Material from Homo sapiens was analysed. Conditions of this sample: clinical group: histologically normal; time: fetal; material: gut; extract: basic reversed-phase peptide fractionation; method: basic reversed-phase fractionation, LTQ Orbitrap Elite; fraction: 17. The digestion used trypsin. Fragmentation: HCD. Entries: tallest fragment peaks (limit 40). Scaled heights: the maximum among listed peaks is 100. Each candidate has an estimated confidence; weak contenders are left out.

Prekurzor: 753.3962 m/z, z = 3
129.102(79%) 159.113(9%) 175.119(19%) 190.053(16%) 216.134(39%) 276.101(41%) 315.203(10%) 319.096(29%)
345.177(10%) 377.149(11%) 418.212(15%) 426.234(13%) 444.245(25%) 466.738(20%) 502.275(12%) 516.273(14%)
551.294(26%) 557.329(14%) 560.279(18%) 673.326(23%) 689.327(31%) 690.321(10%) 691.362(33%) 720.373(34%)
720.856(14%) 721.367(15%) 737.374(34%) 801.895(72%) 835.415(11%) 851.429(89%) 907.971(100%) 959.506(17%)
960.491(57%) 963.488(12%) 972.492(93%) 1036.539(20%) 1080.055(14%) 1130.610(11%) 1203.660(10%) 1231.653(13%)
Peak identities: 159.113 a2, 175.119 y1, 216.134 internal-SK, 315.203 b3, 345.177 internal-SKE, 426.234 b4-H2O, 444.245 b4, 557.329 b5, 560.279 y4, 673.326 y11 2+, 691.362 y17 3+, 720.373 y18 3+, 737.374 y12 2+, 801.895 y13 2+, 851.429 y14 2+, 907.971 y15 2+, 963.488 y16-H2O 2+, 972.492 y16 2+, 1036.539 y17 2+, 1080.055 y18 2+
Sequence: VSKELVEKSEAVRQDEQQR (99%)
Formula: C93H160N30O35 | Calculated mass: 2257.1662 Da | Cleavages seen: 10 of 18